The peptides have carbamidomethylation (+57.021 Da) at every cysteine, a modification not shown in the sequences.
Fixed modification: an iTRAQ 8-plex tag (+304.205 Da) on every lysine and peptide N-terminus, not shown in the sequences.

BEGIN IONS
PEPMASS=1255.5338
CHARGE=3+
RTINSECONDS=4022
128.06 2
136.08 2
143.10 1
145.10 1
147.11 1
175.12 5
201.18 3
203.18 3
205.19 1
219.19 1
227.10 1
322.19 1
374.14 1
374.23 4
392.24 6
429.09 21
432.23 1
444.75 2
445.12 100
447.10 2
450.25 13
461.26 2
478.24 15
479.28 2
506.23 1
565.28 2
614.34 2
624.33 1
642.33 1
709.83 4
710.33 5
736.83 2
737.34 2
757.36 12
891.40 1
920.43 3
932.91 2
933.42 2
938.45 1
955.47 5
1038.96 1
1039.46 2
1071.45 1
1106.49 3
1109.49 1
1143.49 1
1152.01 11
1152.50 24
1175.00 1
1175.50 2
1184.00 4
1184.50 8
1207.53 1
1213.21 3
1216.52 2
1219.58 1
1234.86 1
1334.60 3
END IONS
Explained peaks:
- imm(Y), 136.08
- y1, 175.12
- y2, 322.19
- PEM[+15.9949] internal, 374.14
- b1, 392.24
- y3-H2O, 432.23
- y3, 450.25
- b2-H2O, 461.26
- y7 2+, 478.24
- b2, 479.28
- DAYR internal, 506.23
- y4, 565.28
- a3, 614.34
- b3-H2O, 624.33
- b3, 642.33
- y11 2+, 709.83
- y11 2+ isotope, 710.33
- b4, 757.36
- y14 2+, 891.40
- b5, 920.43
- y7-NH3, 938.45
- y7, 955.47
- b7, 1106.49
- y9-NH3, 1216.52
- b8, 1219.58
- b9, 1334.60
Shortlist: {"SSYDYGELDPEM[+15.9949]EM[+15.9949]AYEGQYDAYRDQFR": "very strong"}
PTMs: oxidation on M12 and oxidation on M14
Chemical formula: C156[13C]7H230N39[15N]O59S2
Theoretical neutral mass: 3763.5873 Da
Explained intensity: 31%
Bond coverage: 15 of 27
Source protein: A kinase (PRKA) anchor protein 8-like (Akap8l, A0A9K3Y6N0)
Measured neutral mass: 3763.580 Da

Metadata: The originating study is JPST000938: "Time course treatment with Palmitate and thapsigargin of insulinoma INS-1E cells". The biological material was derived from Rattus rattus. Recorded for this sample: material: INS-1E insulinoma cells; strain: INS-1E. The peptides come from proteins digested with trypsin. MS2 spectra: HCD, acquired on LTQ Orbitrap Velos.